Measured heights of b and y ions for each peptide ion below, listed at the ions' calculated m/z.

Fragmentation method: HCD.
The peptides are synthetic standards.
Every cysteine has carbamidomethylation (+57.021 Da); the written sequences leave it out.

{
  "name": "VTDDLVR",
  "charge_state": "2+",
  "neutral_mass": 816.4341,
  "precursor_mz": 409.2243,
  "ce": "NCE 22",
  "peak_mz": [175.119, 201.123, 274.187, 359.690, 387.271, 502.298, 617.325, 718.373],
  "abundance": [40, 320, 30, 60, 70, 150, 999, 809],
  "assignment": ["y(1)", "b(2)", "y(2)", "y(6)++", "y(3)", "y(4)", "y(5)", "y(6)"]
}

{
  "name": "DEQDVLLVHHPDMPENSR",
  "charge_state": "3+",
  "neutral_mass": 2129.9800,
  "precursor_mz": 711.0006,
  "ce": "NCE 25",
  "peak_mz": [175.119, 245.077, 373.135, 473.208, 488.162, 541.738, 587.231, 610.267, 659.802, 716.344, 733.330, 772.886, 813.399, 822.420, 879.933, 943.963, 945.409, 1049.526, 1082.468],
  "abundance": [86, 314, 285, 257, 257, 143, 171, 228, 371, 628, 143, 999, 86, 485, 771, 342, 314, 114, 86],
  "assignment": ["y(1)", "b(2)", "b(3)", "y(8)++", "b(4)", "y(9)++", "b(5)", "y(10)++", "y(11)++", "y(12)++", "y(6)", "y(13)++", "b(7)", "y(14)++", "y(15)++", "y(16)++", "y(8)", "b(9)", "y(9)"]
}

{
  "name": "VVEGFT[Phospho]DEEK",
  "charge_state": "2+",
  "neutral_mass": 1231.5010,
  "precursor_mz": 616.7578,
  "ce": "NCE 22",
  "peak_mz": [147.113, 199.144, 276.155, 328.187, 385.208, 405.198, 517.689, 520.225, 532.277, 567.224, 701.239, 828.318, 848.307, 905.329, 957.360, 1034.371, 1086.403, 1133.440],
  "abundance": [70, 999, 50, 230, 40, 30, 460, 50, 30, 180, 80, 20, 60, 609, 30, 949, 20, 120],
  "assignment": ["y(1)", "b(2)", "y(2)", "b(3)", "b(4)", "y(3)", "y(8)++", "y(4)", "b(5)", "y(9)++", "y(5)", "b(7)", "y(6)", "y(7)", "b(8)", "y(8)", "b(9)", "y(9)"]
}

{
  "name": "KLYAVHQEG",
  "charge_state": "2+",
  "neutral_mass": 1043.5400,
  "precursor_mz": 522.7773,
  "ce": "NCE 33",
  "peak_mz": [242.186, 333.140, 356.711, 405.250, 420.740, 470.199, 476.287, 485.261, 569.268, 575.355, 640.305, 712.414, 803.368, 840.473, 916.452],
  "abundance": [186, 186, 186, 93, 232, 999, 46, 93, 186, 209, 232, 488, 720, 46, 302],
  "assignment": ["b(2)", "y(3)", "b(6)++", "b(3)", "b(7)++", "y(4)", "b(4)", "b(8)++", "y(5)", "b(5)", "y(6)", "b(6)", "y(7)", "b(7)", "y(8)"]
}

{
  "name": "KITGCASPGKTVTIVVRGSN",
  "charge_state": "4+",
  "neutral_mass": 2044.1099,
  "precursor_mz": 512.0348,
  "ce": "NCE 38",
  "peak_mz": [133.061, 242.186, 266.646, 277.114, 316.180, 343.234, 359.681, 433.215, 443.261, 532.284, 551.290, 560.286, 568.302, 600.824, 631.352, 651.348, 664.388, 718.355, 744.436, 845.484, 872.429, 944.552, 1000.524, 1045.600],
  "abundance": [660, 97, 32, 48, 48, 48, 48, 193, 32, 902, 113, 226, 48, 48, 999, 64, 97, 209, 209, 209, 48, 97, 48, 129],
  "assignment": ["y(1)", "b(2)", "y(5)++", "y(3)", "y(6)++", "b(3)", "b(7)++", "y(4)", "y(13)+++", "y(5)", "b(11)++", "b(5)", "y(17)+++", "b(12)++", "y(6)", "b(13)++", "y(13)++", "b(7)", "y(7)", "y(8)", "b(9)", "y(9)", "b(10)", "y(10)"]
}

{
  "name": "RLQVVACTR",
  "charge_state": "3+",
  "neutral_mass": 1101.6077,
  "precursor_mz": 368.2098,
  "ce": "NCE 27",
  "peak_mz": [175.119, 199.629, 254.121, 270.192, 276.167, 303.655, 398.251, 436.197, 497.319, 507.234, 596.388, 606.303, 705.371],
  "abundance": [70, 60, 20, 100, 60, 10, 529, 230, 659, 999, 70, 230, 30],
  "assignment": ["y(1)", "b(3)++", "y(4)++", "b(2)", "y(2)", "y(5)++", "b(3)", "y(3)", "b(4)", "y(4)", "b(5)", "y(5)", "y(6)"]
}

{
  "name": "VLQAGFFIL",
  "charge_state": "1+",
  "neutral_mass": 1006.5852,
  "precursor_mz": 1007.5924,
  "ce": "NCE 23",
  "peak_mz": [341.218, 412.255, 469.277, 616.345, 667.381, 763.414, 795.440, 876.498],
  "abundance": [130, 100, 110, 430, 160, 879, 100, 999],
  "assignment": ["b(3)", "b(4)", "b(5)", "b(6)", "y(6)", "b(7)", "y(7)", "b(8)"]
}

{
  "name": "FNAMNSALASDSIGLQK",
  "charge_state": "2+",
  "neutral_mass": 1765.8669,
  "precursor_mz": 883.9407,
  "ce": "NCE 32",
  "peak_mz": [147.113, 262.119, 275.171, 333.156, 388.255, 445.277, 464.196, 558.361, 578.239, 645.393, 665.271, 736.308, 760.420, 847.452, 918.489, 1031.573, 1102.610, 1189.642, 1303.685, 1434.726, 1505.763],
  "abundance": [110, 999, 180, 969, 120, 619, 40, 170, 50, 280, 40, 30, 150, 549, 759, 509, 350, 310, 360, 150, 80],
  "assignment": ["y(1)", "b(2)", "y(2)", "b(3)", "y(3)", "y(4)", "b(4)", "y(5)", "b(5)", "y(6)", "b(6)", "b(7)", "y(7)", "y(8)", "y(9)", "y(10)", "y(11)", "y(12)", "y(13)", "y(14)", "y(15)"]
}